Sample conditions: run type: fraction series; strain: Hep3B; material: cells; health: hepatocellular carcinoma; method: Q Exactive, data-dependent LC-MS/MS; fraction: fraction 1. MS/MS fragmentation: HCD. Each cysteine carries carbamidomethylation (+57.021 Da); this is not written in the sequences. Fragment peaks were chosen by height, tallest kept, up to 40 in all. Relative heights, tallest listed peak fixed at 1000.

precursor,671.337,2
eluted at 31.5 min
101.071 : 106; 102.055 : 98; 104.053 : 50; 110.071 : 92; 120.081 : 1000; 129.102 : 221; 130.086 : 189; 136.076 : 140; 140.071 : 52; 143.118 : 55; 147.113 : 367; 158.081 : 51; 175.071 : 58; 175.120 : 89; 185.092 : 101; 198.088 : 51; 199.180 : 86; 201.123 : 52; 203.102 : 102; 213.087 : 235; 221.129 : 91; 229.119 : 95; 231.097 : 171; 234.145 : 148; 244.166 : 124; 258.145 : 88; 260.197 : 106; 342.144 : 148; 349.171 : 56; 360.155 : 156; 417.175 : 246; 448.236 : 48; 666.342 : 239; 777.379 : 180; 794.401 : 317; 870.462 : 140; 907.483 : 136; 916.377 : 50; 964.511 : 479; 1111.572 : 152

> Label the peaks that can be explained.
101.071 = Imm-Q | 102.055 = a_1+ | 120.081 = Imm-F | 129.102 = y_1-H2O+ | 130.086 = y_1-NH3+ | 136.076 = Imm-Y | 147.113 = y_1+ | 203.102 = a_2+ | 213.087 = b_2-H2O+ | 231.097 = b_2+ | 260.197 = y_2+ | 360.155 = b_3-H2O+ | 417.175 = b_4-H2O+ | 666.342 = y_5+ | 777.379 = y_6-NH3+ | 794.401 = y_6+ | 907.483 = y_7+ | 964.511 = y_8+ | 1111.572 = y_9+

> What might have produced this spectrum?
ETFGLQENYIK - 0.99

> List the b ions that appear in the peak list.
b2.

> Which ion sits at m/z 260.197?
m/z 260.197 is y_2+: the last 2 residues (IK), charge 1+.